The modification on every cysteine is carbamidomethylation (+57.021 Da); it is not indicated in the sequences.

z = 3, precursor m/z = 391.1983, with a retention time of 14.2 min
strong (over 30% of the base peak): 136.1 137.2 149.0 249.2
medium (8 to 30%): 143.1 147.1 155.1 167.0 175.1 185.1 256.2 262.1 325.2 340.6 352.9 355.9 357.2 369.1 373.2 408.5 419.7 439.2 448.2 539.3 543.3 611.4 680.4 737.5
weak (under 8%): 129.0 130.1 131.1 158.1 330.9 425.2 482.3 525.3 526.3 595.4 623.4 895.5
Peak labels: [(155.1, "y1"), (256.2, "y2"), (357.2, "y3"), (543.3, "y5"), (680.4, "y6"), (340.6, "y6²⁺"), (737.5, "y7"), (369.1, "y7²⁺"), (419.7, "y8²⁺"), (895.5, "y9"), (448.2, "y9²⁺"), (408.5, "b8²⁺"), (525.3, "y5-H2O"), (611.4, "b6-H2O"), (249.2, "a2"), (136.1, "imm(Y)")]
Peptide call: YIGTGHADTTK[Label:13C(6)15N(2)] (confidence 0.99)
Molecular formula: C44[13C]6H78N12[15N]2O18; Intensity explained: 49%; Cleavages seen: 8 of 10; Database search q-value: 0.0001; Species: Homo sapiens; Measured neutral mass: 1170.573 Da

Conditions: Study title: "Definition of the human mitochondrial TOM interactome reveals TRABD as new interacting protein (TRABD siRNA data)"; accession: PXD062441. Organism(s): Homo sapiens. The sample: strain: HEK293 Flp-In T-REx; material: whole cell lysate; medium: SILAC DMEM high glucose with 10% dialyzed FBS; time: 72 h after siRNA transfection; silac mix: TRABD siRNA versus non-targeting siRNA. The digestion used trypsin. The mass spectrometer used was Orbitrap Ascend, with HCD as the fragmentation method. Fragments were measured at unit resolution, so match them within 0.5 m/z.